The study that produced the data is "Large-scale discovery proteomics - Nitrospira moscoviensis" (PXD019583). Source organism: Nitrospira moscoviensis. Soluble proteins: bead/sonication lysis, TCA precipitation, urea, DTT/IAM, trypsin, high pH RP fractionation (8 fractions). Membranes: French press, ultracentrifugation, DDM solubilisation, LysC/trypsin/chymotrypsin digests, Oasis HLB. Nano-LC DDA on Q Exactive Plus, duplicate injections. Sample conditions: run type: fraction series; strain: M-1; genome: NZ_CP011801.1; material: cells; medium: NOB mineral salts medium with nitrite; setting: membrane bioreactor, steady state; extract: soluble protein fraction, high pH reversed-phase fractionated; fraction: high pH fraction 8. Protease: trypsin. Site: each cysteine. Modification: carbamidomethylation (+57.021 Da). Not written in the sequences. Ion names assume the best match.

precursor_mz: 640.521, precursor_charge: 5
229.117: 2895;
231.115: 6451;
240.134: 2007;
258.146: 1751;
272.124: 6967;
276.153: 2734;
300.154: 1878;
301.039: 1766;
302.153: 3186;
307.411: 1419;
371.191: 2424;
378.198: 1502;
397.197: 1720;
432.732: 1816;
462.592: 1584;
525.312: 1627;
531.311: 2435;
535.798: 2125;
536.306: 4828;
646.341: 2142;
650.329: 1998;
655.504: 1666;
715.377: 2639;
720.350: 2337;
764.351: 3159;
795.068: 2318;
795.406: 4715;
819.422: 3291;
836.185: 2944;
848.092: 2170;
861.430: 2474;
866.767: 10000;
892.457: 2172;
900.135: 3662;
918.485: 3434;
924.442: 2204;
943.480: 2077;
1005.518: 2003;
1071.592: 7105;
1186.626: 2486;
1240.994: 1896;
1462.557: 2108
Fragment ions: 231.115 is b2 | 258.146 is y2-18 | 272.124 is internal AAE | 276.153 is y2 | 300.154 is internal AEV | 302.153 is b3 | 371.191 is internal AAEV | 531.311 is y5 | 536.306 is y10^2 | 646.341 is y6 | 795.068 is y24^3 | 795.406 is y24^3 iso1 | 866.767 is y27^3 | 1071.592 is y10 | 1186.626 is y11
Match: VMAAEVGGTGGGRPEMAQAGGKDPSKLDAALEK
Assignment confidence: high
Elemental formula: C133H224N40O47S2 | Intensity explained: 50% | Source protein: Alanine--tRNA ligase (alaS, A0A0K2GD80) | Residues: 834-866 | Precursor neutral mass: 3197.569 Da | Residues the ladder does not order: V1-M2, A4-V6, G7-T9, G10-K22, P24-L27, A29-L31, E32-K33